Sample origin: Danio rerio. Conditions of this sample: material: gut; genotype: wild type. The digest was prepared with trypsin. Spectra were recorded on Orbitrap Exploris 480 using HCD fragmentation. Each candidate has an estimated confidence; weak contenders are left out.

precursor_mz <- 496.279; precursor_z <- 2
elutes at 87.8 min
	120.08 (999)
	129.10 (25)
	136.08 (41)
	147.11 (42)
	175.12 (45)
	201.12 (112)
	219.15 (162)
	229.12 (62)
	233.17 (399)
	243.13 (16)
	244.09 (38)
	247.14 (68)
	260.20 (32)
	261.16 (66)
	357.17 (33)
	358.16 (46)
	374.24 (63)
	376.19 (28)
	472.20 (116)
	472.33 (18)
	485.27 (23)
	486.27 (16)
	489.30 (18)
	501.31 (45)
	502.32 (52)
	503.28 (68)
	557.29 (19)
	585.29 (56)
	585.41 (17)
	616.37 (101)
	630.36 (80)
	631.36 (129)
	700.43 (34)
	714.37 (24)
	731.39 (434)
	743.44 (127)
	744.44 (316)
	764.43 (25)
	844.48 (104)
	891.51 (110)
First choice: FLDIENIK (very high, 99%)
Modified residues: none | Formula: C46H74N10O14 | Monoisotopic mass: 990.5386 Da | Explained intensity: 66% | Backbone bonds with an ion: 7 of 7 | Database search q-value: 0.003 | Source protein: Filamin-A isoform X1 (flna, A0A8M3AYA1) | Measured neutral mass: 990.543 Da | Residues whose order the peaks leave open: none
Labelled peaks:
120.08 Imm-F
731.39 y6
233.17 a2
472.20 DIEN internal
201.12 LD-CO internal
844.48 y7
616.37 y5
503.28 y4
261.16 b2
374.24 y3
229.12 LD internal
358.16 DIE internal
147.11 y1
244.09 EN internal
260.20 y2
376.19 b3
129.10 y1-H2O
714.37 y6-NH3
485.27 y4-H2O
243.13 IE internal